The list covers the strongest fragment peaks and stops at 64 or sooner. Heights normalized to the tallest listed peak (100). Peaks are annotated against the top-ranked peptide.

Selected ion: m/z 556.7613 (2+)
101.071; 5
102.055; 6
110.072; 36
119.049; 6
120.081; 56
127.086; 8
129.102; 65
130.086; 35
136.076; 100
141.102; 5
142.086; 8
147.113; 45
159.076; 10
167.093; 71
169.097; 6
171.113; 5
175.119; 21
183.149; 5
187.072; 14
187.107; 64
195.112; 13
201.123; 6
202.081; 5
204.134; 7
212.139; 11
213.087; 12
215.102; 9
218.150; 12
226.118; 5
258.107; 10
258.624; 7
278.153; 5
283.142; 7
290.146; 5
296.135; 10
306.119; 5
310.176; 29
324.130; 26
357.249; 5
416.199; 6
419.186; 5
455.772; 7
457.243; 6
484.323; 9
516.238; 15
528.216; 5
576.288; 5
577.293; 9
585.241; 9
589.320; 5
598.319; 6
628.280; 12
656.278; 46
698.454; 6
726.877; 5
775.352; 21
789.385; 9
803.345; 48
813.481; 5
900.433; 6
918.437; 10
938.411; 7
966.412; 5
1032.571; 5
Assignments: 147.11: y1, 310.18: y2, 457.24: y3, 789.39: y7, 918.44: y8, 324.13: b2, 528.22: b4, 585.24: b5, 656.28: b6, 803.35: b7, 966.41: b8, 129.10: y1-H2O, 130.09: y1-NH3, 306.12: b2-H2O, 167.09: a1, 296.14: a2, 628.28: a6, 775.35: a7, 938.41: a8, 159.08: int(EG-CO), 187.07: int(EG), 102.06: immonium E, 110.07: immonium H, 120.08: immonium F, 136.08: immonium Y
Proposed peptide: H(+57.02)EGFGAFYK
Confidence: favoured
Alternative assignments: (+57.02)-HEGFGAFYK - outside chance
Source protein: Mitochondrial adenyl nucleotide antiporter SLC25A24 (Slc25a24, Q8BMD8); Location: 335-343; Taxon: Mus musculus

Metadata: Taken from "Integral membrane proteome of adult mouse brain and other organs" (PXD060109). Species sampled: Mus musculus. Digestion enzyme: trypsin.